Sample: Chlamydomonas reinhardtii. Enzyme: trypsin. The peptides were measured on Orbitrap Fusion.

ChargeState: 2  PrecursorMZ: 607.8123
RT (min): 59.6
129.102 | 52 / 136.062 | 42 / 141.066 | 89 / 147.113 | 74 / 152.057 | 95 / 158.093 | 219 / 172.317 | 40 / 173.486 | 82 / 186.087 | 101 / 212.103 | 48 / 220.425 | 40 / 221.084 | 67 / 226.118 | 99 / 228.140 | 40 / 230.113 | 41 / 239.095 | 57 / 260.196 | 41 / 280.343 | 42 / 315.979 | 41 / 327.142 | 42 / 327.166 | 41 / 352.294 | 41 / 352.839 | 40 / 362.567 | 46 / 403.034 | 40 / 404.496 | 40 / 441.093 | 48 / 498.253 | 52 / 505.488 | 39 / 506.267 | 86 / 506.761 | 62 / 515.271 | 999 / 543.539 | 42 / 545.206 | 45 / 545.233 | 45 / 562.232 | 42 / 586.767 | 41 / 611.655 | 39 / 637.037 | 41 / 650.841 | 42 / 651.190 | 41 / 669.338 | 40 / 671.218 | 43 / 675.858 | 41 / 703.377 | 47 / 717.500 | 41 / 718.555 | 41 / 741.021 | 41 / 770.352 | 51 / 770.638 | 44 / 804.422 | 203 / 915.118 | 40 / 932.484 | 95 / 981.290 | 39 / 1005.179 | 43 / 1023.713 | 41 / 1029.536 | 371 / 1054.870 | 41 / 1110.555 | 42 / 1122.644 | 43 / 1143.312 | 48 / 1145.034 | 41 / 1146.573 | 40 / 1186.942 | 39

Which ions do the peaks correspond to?
y1 +K = 147.113 | y2 +L = 260.196 | y5 +QEW = 703.377 | y6 +T = 804.422 | y7 +Q = 932.484 | y8 +P = 1029.536 | y8++ = 515.271 | b2 +NA = 186.087 | y1-H2O = 129.102 | y8-H2O++ = 506.267 | y8-NH3++ = 506.761 | a2 = 158.093 | internal-QT-H2O = 212.103 | internal-PQ = 226.118 | internal-QT = 230.113 | internal-PQT = 327.166 | internal-TQEW = 545.233 | internal-PQTQEW = 770.352

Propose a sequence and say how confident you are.
NAPQTQEWLK, 99%